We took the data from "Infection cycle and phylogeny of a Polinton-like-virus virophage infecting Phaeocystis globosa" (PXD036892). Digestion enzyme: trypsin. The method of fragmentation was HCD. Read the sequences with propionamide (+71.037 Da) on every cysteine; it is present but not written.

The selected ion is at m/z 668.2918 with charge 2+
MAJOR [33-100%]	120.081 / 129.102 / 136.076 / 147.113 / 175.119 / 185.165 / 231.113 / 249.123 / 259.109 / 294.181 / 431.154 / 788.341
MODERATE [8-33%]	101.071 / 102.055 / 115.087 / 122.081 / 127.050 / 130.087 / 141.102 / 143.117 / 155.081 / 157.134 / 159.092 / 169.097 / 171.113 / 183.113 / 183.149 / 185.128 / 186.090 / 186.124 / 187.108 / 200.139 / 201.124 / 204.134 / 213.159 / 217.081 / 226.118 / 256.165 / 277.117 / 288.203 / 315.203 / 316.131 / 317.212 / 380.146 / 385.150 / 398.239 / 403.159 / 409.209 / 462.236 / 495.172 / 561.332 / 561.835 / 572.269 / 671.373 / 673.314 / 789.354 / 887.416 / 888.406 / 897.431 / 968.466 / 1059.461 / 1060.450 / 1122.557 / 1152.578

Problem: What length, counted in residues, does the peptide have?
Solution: 11 residues in total.

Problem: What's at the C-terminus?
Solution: It is lysine (K).

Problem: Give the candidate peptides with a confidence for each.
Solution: EFGDVDTYDFK
Estimated confidence: confident
Other contenders: none close

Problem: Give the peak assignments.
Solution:
a1+	102.06
imm. F	120.08
y1-H2O+	129.10
y1-NH3+	130.09
imm. Y	136.08
y1+	147.11
internal-DT	217.08
a2+	249.12
b2-H2O+	259.11
b2+	277.12
y2+	294.18
b3-H2O+	316.13
internal-DTY	380.15
y3+	409.21
b4-H2O+	431.15
internal-DTYD	495.17
y4+	572.27
y5+	673.31
y6+	788.34
y7+	887.42
y9+	1059.46